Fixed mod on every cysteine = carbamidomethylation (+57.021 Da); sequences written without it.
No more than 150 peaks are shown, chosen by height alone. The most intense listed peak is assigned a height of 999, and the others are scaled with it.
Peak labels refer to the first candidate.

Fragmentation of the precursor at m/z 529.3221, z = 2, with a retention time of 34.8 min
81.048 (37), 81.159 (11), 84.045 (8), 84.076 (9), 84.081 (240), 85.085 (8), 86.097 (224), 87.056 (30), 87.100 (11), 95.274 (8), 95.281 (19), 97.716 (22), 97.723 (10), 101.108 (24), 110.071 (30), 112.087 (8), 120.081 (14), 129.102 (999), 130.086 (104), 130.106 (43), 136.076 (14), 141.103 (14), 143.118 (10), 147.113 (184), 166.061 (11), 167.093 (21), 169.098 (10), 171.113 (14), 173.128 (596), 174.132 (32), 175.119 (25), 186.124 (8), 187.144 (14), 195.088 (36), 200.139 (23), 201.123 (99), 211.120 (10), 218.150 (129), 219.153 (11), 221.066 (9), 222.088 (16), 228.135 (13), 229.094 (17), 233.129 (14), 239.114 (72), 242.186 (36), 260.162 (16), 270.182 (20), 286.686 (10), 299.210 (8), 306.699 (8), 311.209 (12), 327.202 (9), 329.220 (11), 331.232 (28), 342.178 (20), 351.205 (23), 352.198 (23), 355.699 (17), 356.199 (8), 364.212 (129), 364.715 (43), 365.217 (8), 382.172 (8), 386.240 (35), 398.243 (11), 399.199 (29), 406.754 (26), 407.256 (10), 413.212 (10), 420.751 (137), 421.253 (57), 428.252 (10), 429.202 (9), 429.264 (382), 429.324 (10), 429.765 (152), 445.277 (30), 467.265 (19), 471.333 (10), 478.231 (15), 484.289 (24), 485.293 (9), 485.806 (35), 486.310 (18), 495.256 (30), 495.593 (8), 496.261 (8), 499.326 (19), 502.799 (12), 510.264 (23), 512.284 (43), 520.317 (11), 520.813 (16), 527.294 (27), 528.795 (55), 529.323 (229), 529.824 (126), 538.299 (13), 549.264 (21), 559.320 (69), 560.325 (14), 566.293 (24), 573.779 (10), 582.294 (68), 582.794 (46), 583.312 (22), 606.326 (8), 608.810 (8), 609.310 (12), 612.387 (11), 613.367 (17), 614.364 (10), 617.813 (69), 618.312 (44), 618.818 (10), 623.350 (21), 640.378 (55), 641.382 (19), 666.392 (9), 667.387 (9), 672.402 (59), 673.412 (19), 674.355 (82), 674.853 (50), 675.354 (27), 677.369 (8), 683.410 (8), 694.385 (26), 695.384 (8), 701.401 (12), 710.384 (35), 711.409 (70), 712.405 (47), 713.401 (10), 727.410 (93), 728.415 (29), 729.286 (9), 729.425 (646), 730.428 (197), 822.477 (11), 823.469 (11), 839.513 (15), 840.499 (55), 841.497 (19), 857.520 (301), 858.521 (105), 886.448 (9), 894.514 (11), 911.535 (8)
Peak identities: 147.113 [y1 +K]; 218.150 [y2 +A]; 331.232 [y3 +L]; 445.277 [y4 +N]; 559.320 [y5 +N]; 672.402 [y6 +L]; 729.425 [y7 +G]; 857.520 [y8 +K]; 429.264 [y8(2+)]; 485.806 [y9(2+) +L]; 201.123 [b2 +SL]; 329.220 [b3 +K]; 386.240 [b4 +G]; 499.326 [b5 +L]; 613.367 [b6 +N]; 727.410 [b7 +N]; 364.212 [b7(2+)]; 840.499 [b8 +L]; 420.751 [b8(2+)]; 911.535 [b9 +A]; 129.102 [y1-H2O]; 130.086 [y1-NH3]; 200.139 [y2-H2O]; 428.252 [y4-NH3]; 311.209 [b3-H2O]; 710.384 [b7-NH3]; 355.699 [b7-NH3(2+)]; 822.477 [b8-H2O]; 823.469 [b8-NH3]; 173.128 [a2]; 520.317 [precursor-H2O(2+)]; 520.813 [precursor-NH3(2+)]; 529.323 [precursor(2+)]; 143.118 [internal-GL-CO]; 171.113 [internal-GL]; 186.124 [internal-KG]; 228.135 [internal-LN]; 229.094 [internal-NN]; 242.186 [internal-LK]; 299.210 [internal-LKG]; 342.178 [internal-LNN]; 399.199 [internal-GLNN]; 413.212 [internal-NNLA]; 84.081 [imm K-NH3]; 86.097 [imm L/I]; 87.056 [imm N]; 101.108 [imm K]; 85.085 [imm K-NH3+i]; 87.100 [imm L/I+i]; 130.106 [y1-H2O+i]; 174.132 [a2+i]; 219.153 [y2+i]; 356.199 [b7-NH3(2+)+i]; 364.715 [b7(2+)+i]; 365.217 [b7(2+)+2i]; 421.253 [b8(2+)+i]; 429.765 [y8(2+)+i]; 486.310 [y9(2+)+i]; 529.824 [precursor(2+)+i]; 560.325 [y5+i]; 673.412 [y6+i]; 728.415 [b7+i]; 730.428 [y7+i]; 841.497 [b8+i]; 858.521 [y8+i]
Top candidate: SLKGLNNLAK
Confidence: 0.99
Formula: C46H84N14O14; Monoisotopic mass: 1056.6291 Da; Error: +0.5 ppm; Share of listed intensity explained: 77%; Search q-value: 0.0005; From protein: Decorin (DCN, P07585); Residues: 240-249; Species: Homo sapiens; Residues whose order the peaks leave open: none

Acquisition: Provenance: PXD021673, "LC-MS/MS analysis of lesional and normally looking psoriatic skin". The sample was obtained from Homo sapiens. Sample conditions: material: healthy skin; clinical group: healthy volunteer. Proteolytic enzyme: trypsin. Instrument and fragmentation method: Q Exactive, HCD.